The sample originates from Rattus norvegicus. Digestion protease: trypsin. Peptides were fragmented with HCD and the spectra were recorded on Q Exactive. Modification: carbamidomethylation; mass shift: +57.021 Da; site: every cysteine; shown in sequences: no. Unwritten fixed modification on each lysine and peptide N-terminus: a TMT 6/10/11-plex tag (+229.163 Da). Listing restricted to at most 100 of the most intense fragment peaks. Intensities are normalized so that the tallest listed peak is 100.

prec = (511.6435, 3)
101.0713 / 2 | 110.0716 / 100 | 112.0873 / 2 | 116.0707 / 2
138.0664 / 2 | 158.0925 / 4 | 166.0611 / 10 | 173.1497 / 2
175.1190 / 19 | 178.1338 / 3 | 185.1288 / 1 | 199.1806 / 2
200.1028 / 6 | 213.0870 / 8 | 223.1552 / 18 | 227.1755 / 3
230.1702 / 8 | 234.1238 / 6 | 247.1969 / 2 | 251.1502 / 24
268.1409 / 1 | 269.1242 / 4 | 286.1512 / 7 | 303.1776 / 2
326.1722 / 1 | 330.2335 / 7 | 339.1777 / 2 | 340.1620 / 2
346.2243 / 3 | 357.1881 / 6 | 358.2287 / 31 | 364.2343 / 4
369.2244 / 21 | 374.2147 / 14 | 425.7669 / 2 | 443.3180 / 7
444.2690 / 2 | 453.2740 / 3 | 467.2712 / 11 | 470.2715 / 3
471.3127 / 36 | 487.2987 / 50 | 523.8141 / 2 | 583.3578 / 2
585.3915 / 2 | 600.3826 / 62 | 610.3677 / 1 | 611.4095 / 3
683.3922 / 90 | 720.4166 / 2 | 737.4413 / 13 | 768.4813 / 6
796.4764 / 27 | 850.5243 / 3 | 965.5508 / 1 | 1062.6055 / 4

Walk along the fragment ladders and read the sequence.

The precursor m/z of 511.6435 at charge 3+ translates to a neutral mass of 1531.909 Da.

Take water plus a proton (19.018) as the start and read the y series from the C-terminus:
y1 175.1190: +156.1012 = R
y2 303.1776: +128.0586 = Q
y3 374.2147: +71.0371 = A
y4 487.2987: +113.0840 = L/I
y5 600.3826: +113.0839 = L/I
y6 737.4413: +137.0587 = H
y7 850.5243: +113.0830 = L/I
y8 965.5508: +115.0265 = D
y9 1062.6055: +97.0547 = P
Final y -> MH+: 470.31 = maybe L/I + Q, after taking off the terminal +229.16; order not shown

With a proton (1.007) as the starting point, the b ladder from the N-terminus reads:
b1 358.2287: +357.2214 = Q with the terminal +229.16
b2 471.3127: +113.0840 = L/I
b4 683.3922: +212.0795 = maybe D + P; order not shown
b5 796.4764: +113.0842 = L/I

matched_peptide = QLPDIHLLAQR; calculated_mass = 1531.904 Da. The mass differences alone cannot distinguish L from I.

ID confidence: almost certain, 99%
Explained peaks: [(101.07, "immonium Q"), (110.07, "immonium H"), (112.09, "immonium R-17"), (158.09, "y1-17"), (175.12, "y1"), (185.13, "int(LA)"), (199.18, "int(LL-28)"), (200.10, "int(AQ)"), (213.09, "int(PD)"), (223.16, "int(IH-28)"), (227.18, "int(LL)"), (230.17, "cleaved tag"), (251.15, "int(IH)"), (286.15, "y2-17"), (303.18, "y2"), (326.17, "int(LPD)"), (330.23, "a1"), (357.19, "y3-17"), (358.23, "b1"), (364.23, "int(IHL)"), (369.22, "y6^2+"), (374.21, "y3"), (425.77, "y7^2+"), (443.32, "a2"), (467.27, "b6^2+"), (470.27, "y4-17"), (471.31, "b2"), (487.30, "y4"), (523.81, "b7^2+"), (583.36, "y5-17"), (600.38, "y5"), (683.39, "b4"), (720.42, "y6-17"), (737.44, "y6"), (768.48, "a5"), (796.48, "b5"), (850.52, "y7"), (965.55, "y8"), (1062.61, "y9")]